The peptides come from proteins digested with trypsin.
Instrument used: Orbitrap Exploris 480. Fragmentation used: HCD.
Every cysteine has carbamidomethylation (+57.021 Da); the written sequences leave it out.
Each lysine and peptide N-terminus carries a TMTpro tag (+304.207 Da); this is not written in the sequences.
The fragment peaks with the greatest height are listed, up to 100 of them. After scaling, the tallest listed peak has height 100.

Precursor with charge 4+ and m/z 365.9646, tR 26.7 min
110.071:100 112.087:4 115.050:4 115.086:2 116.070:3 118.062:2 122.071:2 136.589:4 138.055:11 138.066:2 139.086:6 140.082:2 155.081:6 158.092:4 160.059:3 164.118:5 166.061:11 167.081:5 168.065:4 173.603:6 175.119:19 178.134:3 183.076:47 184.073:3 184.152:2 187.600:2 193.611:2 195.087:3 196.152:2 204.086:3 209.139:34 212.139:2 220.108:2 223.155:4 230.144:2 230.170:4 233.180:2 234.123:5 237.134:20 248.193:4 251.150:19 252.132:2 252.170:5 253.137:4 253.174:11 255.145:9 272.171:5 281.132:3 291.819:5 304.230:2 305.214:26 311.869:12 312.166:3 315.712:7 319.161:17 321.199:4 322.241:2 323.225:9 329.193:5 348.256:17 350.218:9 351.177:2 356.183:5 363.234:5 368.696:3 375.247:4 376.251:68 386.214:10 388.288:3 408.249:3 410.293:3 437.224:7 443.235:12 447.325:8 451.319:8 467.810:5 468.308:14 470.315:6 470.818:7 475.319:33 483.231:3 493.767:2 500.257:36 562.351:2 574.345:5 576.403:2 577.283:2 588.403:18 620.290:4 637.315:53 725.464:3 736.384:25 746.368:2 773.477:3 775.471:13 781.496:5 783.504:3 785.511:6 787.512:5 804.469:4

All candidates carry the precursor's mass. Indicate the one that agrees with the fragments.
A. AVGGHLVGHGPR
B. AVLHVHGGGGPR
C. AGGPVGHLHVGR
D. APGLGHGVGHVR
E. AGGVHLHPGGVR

Answer: B

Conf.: confident
Fragment annotation: 110.071 imm. H; 112.087 imm. R-NH3; 115.050 GG internal; 136.589 y2 2+; 155.081 GP internal; 158.092 y1-NH3; 175.119 y1; 193.611 y4 2+; 195.087 HG internal; 209.139 HV-CO internal; 223.155 LH-CO internal; 237.134 HV internal; 251.150 LH internal; 255.145 y2-NH3; 272.171 y2; 291.819 y9 3+; 305.214 intact tag; 312.166 y3-NH3; 319.161 y7 2+; 321.199 b6 3+; 329.193 y3; 348.256 a1; 350.218 VLH internal; 351.177 VHGG internal; 363.234 b4 2+; 368.696 y8 2+; 376.251 b1; 386.214 y4; 437.224 y9 2+; 443.235 y5; 447.325 a2; 475.319 b2; 483.231 y6-NH3; 493.767 y10 2+; 500.257 y6; 588.403 b3; 620.290 y7-NH3; 637.315 y7; 725.464 b4; 736.384 y8